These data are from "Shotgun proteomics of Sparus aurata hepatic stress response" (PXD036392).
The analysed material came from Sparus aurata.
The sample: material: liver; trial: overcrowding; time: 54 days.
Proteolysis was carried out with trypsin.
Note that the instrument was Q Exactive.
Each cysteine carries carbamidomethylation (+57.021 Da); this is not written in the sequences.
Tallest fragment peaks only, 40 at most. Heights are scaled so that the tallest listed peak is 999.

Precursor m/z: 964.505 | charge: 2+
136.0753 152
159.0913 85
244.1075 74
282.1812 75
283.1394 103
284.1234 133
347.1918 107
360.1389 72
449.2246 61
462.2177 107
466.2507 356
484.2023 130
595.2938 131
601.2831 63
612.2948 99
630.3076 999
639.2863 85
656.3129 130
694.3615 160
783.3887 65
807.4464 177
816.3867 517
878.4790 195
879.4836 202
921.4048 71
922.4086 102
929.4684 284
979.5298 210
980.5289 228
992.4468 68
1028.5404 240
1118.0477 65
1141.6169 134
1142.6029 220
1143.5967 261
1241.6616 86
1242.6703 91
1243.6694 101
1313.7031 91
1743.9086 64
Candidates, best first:
#1 VSLTEEQLVLWPADAEK: 0.90
Modifications: none | Elemental formula: C87H138N20O29 | Calculated mass: 1926.9939 Da | Matched intensity: 45% | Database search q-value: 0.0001 | Protein: 2',3'-cyclic-nucleotide 3'-phosphodiesterase (cnp, A0A671XM69) | Measured neutral mass: 1926.995 Da | Order not fixed by the main ion series: V1-Q7, P12-A13, A15-K17
Explained peaks:
136.0753 152 n/a
159.0913 85 Imm-W
244.1075 74 n/a
282.1812 75 b3-H2O
283.1394 103 n/a
284.1234 133 int(PAD)
347.1918 107 y3
360.1389 72 int(TEE)
449.2246 61 n/a
462.2177 107 y4
466.2507 356 n/a
484.2023 130 int(PADAE)
595.2938 131 n/a
601.2831 63 n/a
612.2948 99 y6-H2O
630.3076 999 y6
639.2863 85 n/a
656.3129 130 n/a
694.3615 160 n/a
783.3887 65 n/a
807.4464 177 n/a
816.3867 517 y7
878.4790 195 n/a
879.4836 202 n/a
921.4048 71 n/a
922.4086 102 n/a
929.4684 284 y8
979.5298 210 n/a
980.5289 228 n/a
992.4468 68 n/a
1028.5404 240 y9
1118.0477 65 n/a
1141.6169 134 y10
1142.6029 220 n/a
1143.5967 261 n/a
1241.6616 86 n/a
1242.6703 91 n/a
1243.6694 101 n/a
1313.7031 91 n/a
1743.9086 64 n/a
Probable co-eluting peptide: WGVNAQPYSGSPANFAVYTAIVEPHGR, 3+, precursor 963.48. Ions: b2 244.1075, y4 466.2507, y5 595.2938, b6 656.3129, y6 694.3615, y7 807.4464, y8 878.4790, y9 979.5298, y11 1241.6616